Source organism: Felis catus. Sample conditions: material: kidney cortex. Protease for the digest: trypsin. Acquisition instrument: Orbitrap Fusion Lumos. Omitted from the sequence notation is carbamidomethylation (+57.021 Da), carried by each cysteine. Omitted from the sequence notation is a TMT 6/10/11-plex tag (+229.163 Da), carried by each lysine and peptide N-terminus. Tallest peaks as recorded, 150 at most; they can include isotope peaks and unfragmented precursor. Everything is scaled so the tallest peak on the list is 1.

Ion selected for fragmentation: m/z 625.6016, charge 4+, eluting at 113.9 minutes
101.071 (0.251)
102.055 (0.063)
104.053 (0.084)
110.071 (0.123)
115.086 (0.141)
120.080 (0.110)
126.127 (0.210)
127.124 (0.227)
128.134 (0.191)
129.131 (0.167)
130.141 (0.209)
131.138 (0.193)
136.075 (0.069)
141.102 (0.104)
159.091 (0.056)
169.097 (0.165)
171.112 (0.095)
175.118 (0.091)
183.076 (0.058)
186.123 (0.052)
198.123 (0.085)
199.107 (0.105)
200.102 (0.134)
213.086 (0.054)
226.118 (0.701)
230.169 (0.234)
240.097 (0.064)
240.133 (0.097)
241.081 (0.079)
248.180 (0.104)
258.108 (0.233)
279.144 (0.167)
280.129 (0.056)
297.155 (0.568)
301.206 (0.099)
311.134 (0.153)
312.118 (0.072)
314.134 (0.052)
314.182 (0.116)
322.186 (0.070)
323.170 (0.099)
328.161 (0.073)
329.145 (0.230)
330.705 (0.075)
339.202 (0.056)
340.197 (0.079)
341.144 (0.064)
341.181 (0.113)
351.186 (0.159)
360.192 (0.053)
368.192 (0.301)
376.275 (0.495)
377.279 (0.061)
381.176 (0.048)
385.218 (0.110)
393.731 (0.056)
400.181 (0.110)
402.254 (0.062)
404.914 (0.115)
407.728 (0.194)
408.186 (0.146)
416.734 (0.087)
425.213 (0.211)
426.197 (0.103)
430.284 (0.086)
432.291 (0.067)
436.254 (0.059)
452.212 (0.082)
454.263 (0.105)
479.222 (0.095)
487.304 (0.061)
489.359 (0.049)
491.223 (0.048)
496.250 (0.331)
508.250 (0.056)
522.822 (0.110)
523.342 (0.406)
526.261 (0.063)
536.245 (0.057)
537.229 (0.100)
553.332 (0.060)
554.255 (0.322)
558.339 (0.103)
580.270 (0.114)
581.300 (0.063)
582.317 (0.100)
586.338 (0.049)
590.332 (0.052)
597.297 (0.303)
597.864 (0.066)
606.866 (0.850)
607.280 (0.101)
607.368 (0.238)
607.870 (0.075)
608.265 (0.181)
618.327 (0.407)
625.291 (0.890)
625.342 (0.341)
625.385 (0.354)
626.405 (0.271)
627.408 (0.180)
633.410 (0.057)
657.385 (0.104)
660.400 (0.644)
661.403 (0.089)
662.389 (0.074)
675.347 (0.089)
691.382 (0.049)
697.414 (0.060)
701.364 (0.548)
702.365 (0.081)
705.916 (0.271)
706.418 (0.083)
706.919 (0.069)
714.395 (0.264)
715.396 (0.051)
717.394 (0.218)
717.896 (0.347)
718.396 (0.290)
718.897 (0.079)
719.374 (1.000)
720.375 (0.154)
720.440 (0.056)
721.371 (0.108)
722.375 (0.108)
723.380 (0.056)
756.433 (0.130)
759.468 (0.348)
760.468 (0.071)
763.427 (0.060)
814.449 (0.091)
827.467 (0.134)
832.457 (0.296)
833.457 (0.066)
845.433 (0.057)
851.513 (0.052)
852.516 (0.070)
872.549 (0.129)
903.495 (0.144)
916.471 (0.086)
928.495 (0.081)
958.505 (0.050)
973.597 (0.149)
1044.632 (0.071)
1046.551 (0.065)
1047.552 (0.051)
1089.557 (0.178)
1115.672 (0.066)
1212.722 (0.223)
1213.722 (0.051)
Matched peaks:
- b5, 719.374
- y9^2, 606.866
- y3, 660.400
- b5-H2O, 701.364
- y1, 376.275
- b4, 618.327
- y2, 523.342
- y4, 759.468
- b6, 832.457
- y11^2, 705.916
- y9^2 iso1, 607.368
- intact tag, 230.169
- internal AAD, 258.108
- reporter ion, 127.124
- y9, 1212.722
- reporter ion, 126.127
- reporter ion, 130.141
- reporter ion, 131.138
- reporter ion, 128.134
- b9, 1089.557
- reporter ion, 129.131
- internal PA, 169.097
- b5 iso1, 720.375
- y6, 973.597
- b7, 903.495
- y5, 872.549
- imm H, 110.071
- y9^3, 404.914
- internal TPAA, 341.181
- imm F, 120.080
- y7^2, 522.822
- internal PAATI, 454.263
- internal PT, 199.107
- internal PA-CO, 141.102
- y10^2, 657.385
- y8^2, 558.339
- b1, 301.206
- internal PAA, 240.133
- internal PT-CO, 171.112
- b6-H2O, 814.449
- y3 iso1, 661.403
- y11^2 iso1, 706.418
- b5-H2O iso1, 702.365
- y3^2, 330.705
- y9^2 iso2, 607.870
- y4 iso1, 760.468
- y7, 1044.632
- y11^2 iso2, 706.919
- y9-H2O^2, 597.864
- y8, 1115.672
- b6 iso1, 833.457
- imm E, 102.055
- b2, 402.254
- y1 iso1, 377.279
- y6^2, 487.304
- y12^2, 763.427
- internal PAATIV, 553.332
- internal DP, 213.086
- a4, 590.332
- internal DPT, 314.134
- y9 iso1, 1213.722
- a5, 691.382
Rank 1: ATSETLAADPTPAATIVHFK (0.99)
Modifications: only the fixed ones
Calculated monoisotopic mass: 2498.3786 Da
Mass error: -0.5 ppm
Cleavages seen: 18 of 19
Protein: Tensin 1 (TNS1, A0ABI7Y9K7)
Location: 1787-1806
Species: Felis catus
Precursor neutral mass: 2498.377 Da